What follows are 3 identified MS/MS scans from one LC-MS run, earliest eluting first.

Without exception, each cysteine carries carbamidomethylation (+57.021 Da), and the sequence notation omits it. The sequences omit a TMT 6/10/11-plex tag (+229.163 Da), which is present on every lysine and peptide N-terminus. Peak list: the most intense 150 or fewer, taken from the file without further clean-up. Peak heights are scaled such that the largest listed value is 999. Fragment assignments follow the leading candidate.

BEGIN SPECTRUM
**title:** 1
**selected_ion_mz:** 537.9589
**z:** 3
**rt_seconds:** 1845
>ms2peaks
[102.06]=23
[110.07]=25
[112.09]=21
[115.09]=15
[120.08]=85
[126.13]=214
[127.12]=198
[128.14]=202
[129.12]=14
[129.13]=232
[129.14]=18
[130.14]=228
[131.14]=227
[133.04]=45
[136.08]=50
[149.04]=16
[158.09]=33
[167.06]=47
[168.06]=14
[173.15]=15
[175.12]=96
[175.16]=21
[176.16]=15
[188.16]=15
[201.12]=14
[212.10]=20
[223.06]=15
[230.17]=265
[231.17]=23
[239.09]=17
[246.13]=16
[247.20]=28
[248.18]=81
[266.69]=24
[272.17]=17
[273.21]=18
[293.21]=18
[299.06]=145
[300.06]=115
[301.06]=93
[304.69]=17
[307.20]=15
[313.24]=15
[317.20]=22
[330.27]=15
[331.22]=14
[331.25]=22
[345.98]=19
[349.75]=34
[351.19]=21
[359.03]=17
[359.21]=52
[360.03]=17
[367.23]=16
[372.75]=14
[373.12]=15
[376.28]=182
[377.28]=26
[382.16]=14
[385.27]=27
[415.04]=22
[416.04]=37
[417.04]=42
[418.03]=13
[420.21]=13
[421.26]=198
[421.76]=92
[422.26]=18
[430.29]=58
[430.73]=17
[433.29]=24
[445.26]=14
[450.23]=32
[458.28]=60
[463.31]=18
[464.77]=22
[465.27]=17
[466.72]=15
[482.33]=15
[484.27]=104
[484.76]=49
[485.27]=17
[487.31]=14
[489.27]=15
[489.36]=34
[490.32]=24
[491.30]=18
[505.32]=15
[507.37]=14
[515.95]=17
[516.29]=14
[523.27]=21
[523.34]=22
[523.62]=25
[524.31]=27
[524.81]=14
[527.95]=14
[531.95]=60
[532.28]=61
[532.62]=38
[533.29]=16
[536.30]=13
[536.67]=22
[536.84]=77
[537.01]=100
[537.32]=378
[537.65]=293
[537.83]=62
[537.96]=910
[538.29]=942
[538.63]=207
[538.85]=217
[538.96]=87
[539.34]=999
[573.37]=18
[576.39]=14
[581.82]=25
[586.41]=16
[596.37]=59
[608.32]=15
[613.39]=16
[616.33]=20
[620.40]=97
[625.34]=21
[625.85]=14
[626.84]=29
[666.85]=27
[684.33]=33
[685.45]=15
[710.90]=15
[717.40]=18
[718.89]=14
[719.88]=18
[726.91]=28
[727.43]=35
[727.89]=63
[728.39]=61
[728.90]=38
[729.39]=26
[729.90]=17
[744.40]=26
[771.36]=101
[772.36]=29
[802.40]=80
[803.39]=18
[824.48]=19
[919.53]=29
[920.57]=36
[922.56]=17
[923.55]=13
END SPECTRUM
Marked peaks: Imm-R-NH3 = 112.09, Imm-F = 120.08, reporter ion = 126.13, reporter ion = 127.12, reporter ion = 128.14, reporter ion = 129.13, reporter ion = 129.14, reporter ion = 130.14, reporter ion = 131.14, y1-NH3 = 158.09, y1 = 175.12, intact tag = 230.17, intact tag+i = 231.17, b3^2 = 307.20, b5^2 = 421.26, b5^2+i = 421.76, b5^2+2i = 422.26, y4 = 450.23, b6^2 = 464.77, b6^2+i = 465.27, b2-NH3 = 482.33, prec-H2O^3 = 531.95, prec^3 = 537.96, prec^3+i = 538.29, prec^3+2i = 538.63, prec^3+3i = 538.96, b8^2 = 581.82, b3-NH3 = 596.37, b3 = 613.39, b9-H2O^2 = 616.33, b9^2 = 625.34, b9^2+i = 625.85, b10-H2O^2 = 666.85, y6 = 684.33, y7 = 771.36, y7+i = 772.36, b5-NH3 = 824.48
Leading candidate: RLNLDSFSSTSR
Confidence: very high, 99%
Calculated monoisotopic mass: 1610.8579 Da
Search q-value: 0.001
Observed mass: 1610.855 Da
Stretches of unproven order: R1-N3, L4-D5, F7-S8, T10-S11

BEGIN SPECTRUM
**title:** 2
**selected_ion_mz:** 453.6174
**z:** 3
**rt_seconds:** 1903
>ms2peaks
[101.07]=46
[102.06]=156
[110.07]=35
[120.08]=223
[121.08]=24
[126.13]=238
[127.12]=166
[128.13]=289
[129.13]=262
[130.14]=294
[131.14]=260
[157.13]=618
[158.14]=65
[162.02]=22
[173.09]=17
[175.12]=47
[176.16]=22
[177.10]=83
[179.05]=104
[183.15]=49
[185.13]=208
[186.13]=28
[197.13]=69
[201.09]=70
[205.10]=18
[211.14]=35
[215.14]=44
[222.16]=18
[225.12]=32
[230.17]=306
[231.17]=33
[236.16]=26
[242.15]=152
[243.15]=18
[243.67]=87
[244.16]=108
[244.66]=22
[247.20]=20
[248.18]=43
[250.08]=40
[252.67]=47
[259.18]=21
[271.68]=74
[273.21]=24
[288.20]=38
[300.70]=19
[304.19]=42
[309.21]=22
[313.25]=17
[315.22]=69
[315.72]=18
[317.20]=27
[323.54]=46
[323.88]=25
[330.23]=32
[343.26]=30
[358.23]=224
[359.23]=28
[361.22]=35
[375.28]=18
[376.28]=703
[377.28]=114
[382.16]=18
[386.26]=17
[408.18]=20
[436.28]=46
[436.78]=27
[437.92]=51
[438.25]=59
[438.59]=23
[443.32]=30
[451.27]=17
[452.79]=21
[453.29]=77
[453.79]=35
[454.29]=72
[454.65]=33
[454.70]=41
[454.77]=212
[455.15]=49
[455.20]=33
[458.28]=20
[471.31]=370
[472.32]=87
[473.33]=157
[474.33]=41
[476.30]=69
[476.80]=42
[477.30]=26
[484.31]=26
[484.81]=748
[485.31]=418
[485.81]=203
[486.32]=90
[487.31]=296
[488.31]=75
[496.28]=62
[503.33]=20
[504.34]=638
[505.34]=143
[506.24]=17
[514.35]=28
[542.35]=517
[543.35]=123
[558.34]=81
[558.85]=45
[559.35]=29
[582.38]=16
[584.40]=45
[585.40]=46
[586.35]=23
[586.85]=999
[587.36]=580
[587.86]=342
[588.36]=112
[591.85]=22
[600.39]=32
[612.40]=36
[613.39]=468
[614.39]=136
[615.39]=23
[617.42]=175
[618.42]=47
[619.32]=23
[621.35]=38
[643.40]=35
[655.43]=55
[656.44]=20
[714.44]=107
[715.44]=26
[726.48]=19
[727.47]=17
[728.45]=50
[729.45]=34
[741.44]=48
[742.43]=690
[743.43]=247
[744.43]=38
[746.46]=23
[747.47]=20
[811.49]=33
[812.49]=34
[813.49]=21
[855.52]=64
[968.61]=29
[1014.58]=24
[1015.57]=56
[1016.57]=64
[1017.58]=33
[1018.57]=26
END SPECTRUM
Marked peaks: Imm-Q = 101.07, Imm-E = 102.06, reporter ion = 126.13, reporter ion = 127.12, reporter ion = 128.13, reporter ion = 129.13, reporter ion = 130.14, reporter ion = 131.14, int LA-CO = 157.13, int LA-CO+i = 158.14, int AE-CO = 173.09, int LA = 185.13, int LA+i = 186.13, int AE = 201.09, intact tag = 230.17, intact tag+i = 231.17, int LQ = 242.15, int LQ+i = 243.15, y2-NH3^2 = 244.16, y2-NH3^2+i = 244.66, y2^2 = 252.67, y3-NH3^2 = 300.70, y3^2 = 309.21, a1 = 330.23, b1 = 358.23, b1+i = 359.23, y1 = 376.28, y1+i = 377.28, a2 = 443.32, b2 = 471.31, b2+i = 472.32, y2-H2O = 486.32, y2-NH3 = 487.31, y2-NH3+i = 488.31, y2 = 504.34, y2+i = 505.34, a3 = 514.35, b3 = 542.35, b3+i = 543.35, a4 = 585.40, y3-NH3 = 600.39, b4 = 613.39, b4+i = 614.39, b4+2i = 615.39, y3 = 617.42, y3+i = 618.42, a5 = 714.44, a5+i = 715.44, y4-H2O = 728.45, b5 = 742.43, b5+i = 743.43, b5+2i = 744.43, y4 = 746.46, b6 = 855.52
Leading candidate: QLAAELQK
Confidence: very high, 99%
Calculated monoisotopic mass: 1357.8335 Da
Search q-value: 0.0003
Observed mass: 1357.830 Da
Stretches of unproven order: none

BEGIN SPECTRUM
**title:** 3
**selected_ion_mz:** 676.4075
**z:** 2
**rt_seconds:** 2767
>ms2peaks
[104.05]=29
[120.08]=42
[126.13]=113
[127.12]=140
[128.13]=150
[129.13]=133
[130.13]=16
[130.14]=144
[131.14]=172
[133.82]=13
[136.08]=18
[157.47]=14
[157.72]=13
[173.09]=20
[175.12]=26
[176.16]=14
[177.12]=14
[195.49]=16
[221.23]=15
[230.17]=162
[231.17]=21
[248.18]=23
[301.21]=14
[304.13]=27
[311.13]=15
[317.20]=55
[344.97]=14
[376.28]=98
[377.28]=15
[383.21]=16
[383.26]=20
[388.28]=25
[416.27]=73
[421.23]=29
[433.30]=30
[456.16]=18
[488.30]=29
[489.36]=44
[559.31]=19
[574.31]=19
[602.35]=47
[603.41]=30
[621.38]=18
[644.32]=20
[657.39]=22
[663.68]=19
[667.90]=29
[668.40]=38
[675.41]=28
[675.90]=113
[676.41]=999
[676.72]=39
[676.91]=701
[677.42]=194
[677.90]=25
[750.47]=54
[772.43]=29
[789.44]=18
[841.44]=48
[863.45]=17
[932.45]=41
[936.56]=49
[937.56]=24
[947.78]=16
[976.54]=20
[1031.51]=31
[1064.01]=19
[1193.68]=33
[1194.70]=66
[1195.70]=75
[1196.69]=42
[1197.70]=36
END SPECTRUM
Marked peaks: Imm-F = 120.08, reporter ion = 126.13, reporter ion = 127.12, reporter ion = 128.13, reporter ion = 129.13, reporter ion = 130.13, reporter ion = 130.14, reporter ion = 131.14, intact tag = 230.17, intact tag+i = 231.17, b1 = 317.20, y1 = 376.28, y1+i = 377.28, a2 = 388.28, b2 = 416.27, y2 = 489.36, b3 = 602.35, y3 = 603.41, prec-NH3^2 = 667.90, prec-NH3^2+i = 668.40, prec^2 = 676.41, prec^2+i = 676.91, y4 = 750.47, b5 = 863.45, y5 = 936.56, y5+i = 937.56, b6 = 976.54
Leading candidate: SVWFNLK
Confidence: very high, 99%
Calculated monoisotopic mass: 1350.8066 Da
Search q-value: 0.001
Observed mass: 1350.800 Da
Stretches of unproven order: none

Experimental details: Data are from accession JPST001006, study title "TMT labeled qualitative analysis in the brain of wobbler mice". The analysed material came from Mus musculus. The sample: material: brain; tmt mix: wobbler and wild type; fraction: 12. Peptides were produced with trypsin as the protease. The peptides were measured on Q Exactive.